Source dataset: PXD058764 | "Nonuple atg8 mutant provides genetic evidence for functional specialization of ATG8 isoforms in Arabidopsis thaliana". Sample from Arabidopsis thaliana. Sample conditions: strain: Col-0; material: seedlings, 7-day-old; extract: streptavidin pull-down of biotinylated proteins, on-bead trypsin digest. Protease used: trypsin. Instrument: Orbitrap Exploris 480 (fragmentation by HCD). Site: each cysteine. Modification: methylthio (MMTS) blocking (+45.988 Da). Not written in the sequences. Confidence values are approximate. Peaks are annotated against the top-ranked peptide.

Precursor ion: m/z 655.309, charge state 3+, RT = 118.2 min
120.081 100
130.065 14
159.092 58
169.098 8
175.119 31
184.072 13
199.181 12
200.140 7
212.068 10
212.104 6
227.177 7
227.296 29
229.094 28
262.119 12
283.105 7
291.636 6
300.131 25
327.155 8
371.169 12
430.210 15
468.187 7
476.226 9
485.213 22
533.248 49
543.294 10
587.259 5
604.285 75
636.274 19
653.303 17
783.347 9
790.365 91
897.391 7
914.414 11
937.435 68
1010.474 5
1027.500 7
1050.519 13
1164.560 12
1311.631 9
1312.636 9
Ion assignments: 175.119 = y1 +R, 476.226 = y3 +WD, 533.248 = y4 +G, 604.285 = y5 +A, 790.365 = y6 +W, 937.435 = y7 +F, 1050.519 = y8 +L, 1164.560 = y9 +N, 1311.631 = y10 +F, 229.094 = b2 +NN, 300.131 = b3 +A, 371.169 = b4 +A, 485.213 = b5 +N, 653.303 = b7 +PA, 914.414 = b9 +FN, 1027.500 = b10 +L, 587.259 = y5-NH3, 212.068 = b2-NH3, 283.105 = b3-NH3, 468.187 = b5-NH3, 636.274 = b7-NH3, 783.347 = b8-NH3, 897.391 = b9-NH3, 1010.474 = b10-NH3, 169.098 = int PA, 212.104 = int NP, 262.119 = int FN, 430.210 = int NPAF, 543.294 = int PAFNL, 120.081 = Imm-F, 159.092 = Imm-W, 1312.636 = y10 13C
Candidate peptides:
#1 NNAANPAFNLFWAGWDR - 99%
Modifications: none; Cleavages seen: 13 of 16; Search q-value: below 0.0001; Protein match: Protease 1 (P15636); Residues: 325-341; Measured neutral mass: 1962.905 Da; Specificity: one end was not made by the enzyme; Residues the ladder does not order: P6-A7, W15-D16